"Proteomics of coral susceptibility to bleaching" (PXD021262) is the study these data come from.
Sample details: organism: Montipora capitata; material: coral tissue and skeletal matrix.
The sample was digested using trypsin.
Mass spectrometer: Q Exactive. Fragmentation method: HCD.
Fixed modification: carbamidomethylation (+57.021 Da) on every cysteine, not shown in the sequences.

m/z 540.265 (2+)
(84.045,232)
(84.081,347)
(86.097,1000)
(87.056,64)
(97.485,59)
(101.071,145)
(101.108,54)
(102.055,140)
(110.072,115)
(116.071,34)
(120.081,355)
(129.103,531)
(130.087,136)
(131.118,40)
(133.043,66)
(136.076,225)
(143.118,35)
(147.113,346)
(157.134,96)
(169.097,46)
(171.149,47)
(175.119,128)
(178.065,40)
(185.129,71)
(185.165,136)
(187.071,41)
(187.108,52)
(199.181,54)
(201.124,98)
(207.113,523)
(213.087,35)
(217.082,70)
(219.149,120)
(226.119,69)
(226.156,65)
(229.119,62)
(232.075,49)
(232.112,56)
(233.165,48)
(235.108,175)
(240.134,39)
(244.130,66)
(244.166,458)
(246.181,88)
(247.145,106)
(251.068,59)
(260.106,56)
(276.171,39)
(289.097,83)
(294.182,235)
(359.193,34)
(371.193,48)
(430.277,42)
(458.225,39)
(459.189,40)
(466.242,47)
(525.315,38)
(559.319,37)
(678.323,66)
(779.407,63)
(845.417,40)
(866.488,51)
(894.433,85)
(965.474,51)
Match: SFACVGVDPK
Reliability: 90%
PTMs: only the fixed ones; Elemental formula: C47H74N12O15S; Theoretical neutral mass: 1078.5117 Da; Matched intensity: 40%; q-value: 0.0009
Peaks accounted for: immonium K-NH3 84.081, immonium K 101.108, immonium F 120.081, y1-H2O 129.103, y1-NH3 130.087, immonium C(cam) 133.043, y1 147.113, a2 207.113, y2-H2O 226.156, b2 235.108, y2 244.166, y3 359.193, internal-VGVD 371.193, y8 845.417